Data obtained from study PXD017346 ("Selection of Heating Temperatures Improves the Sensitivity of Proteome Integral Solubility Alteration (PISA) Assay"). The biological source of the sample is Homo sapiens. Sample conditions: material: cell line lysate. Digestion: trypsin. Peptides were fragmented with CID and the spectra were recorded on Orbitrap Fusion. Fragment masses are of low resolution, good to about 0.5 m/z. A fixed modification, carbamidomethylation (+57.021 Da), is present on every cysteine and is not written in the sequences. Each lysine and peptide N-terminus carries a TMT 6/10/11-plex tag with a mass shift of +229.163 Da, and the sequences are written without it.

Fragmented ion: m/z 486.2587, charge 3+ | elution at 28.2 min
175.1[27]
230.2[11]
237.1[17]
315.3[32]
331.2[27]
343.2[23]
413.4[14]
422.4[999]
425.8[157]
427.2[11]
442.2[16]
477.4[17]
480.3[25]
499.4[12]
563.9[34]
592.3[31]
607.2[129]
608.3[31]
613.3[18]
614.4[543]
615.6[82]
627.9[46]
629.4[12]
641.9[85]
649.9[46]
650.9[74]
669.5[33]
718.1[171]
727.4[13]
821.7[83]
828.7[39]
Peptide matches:
1) LVGDVDFEGVR and a sodium ion in place of a proton (+21.982 Da), position not fixed by the fragments (prob. 0.90)
Source protein: Bifunctional methylenetetrahydrofolate dehydrogenase/cyclohydrolase, mitochondrial (MTHFD2, P13995); Position in protein: 289-299
Peaks accounted for:
* 175.1 = y1
* 315.3 = a1
* 331.2 = y3
* 343.2 = b1
* 422.4 = y7^2
* 425.8 = b6^2
* 499.4 = b3
* 563.9 = b8^2
* 592.3 = b9^2
* 607.2 = y5
* 608.3 = y5 isotope
* 614.4 = b4
* 615.6 = b4 isotope
* 641.9 = b10^2